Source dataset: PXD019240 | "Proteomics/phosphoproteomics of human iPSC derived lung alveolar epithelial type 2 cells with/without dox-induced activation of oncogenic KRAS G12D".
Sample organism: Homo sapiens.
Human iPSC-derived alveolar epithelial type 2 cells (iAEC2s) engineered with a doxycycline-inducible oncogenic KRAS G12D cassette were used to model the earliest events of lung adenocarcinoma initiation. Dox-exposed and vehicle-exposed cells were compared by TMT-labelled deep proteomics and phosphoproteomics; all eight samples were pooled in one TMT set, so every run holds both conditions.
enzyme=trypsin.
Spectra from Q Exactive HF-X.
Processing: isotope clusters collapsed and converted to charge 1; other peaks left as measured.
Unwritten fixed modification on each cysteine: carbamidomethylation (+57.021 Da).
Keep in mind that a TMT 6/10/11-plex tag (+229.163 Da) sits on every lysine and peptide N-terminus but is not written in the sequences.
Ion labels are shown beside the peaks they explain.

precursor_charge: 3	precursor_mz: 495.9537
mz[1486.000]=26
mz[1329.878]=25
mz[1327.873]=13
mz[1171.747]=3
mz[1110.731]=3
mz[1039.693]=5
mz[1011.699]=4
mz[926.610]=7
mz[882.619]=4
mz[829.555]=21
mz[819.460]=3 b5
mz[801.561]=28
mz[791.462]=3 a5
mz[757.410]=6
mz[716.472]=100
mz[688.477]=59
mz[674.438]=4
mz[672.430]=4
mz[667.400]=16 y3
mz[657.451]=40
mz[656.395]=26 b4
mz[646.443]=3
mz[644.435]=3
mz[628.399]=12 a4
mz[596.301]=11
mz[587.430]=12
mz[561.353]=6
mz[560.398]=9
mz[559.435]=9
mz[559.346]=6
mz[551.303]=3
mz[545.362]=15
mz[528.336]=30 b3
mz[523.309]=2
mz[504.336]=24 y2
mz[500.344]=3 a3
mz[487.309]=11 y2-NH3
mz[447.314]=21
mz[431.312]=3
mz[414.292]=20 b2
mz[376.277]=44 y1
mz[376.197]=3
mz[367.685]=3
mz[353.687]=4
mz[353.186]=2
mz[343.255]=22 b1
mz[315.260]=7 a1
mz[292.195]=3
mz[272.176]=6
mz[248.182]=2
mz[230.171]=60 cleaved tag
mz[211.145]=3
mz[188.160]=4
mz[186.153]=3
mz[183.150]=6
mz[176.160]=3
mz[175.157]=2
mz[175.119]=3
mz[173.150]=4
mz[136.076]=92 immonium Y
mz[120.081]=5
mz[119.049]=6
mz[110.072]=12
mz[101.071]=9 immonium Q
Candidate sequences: {"LANQYYQK": "99%"}
Modified residues: only the fixed ones
Elemental formula: C63[13C]8H110N14[15N]2O18
Matched intensity: 42%
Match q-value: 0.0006
Protein match: Eukaryotic elongation factor 2 kinase (EEF2K, O00418)
Taxon: Homo sapiens
Measured neutral mass: 1484.839 Da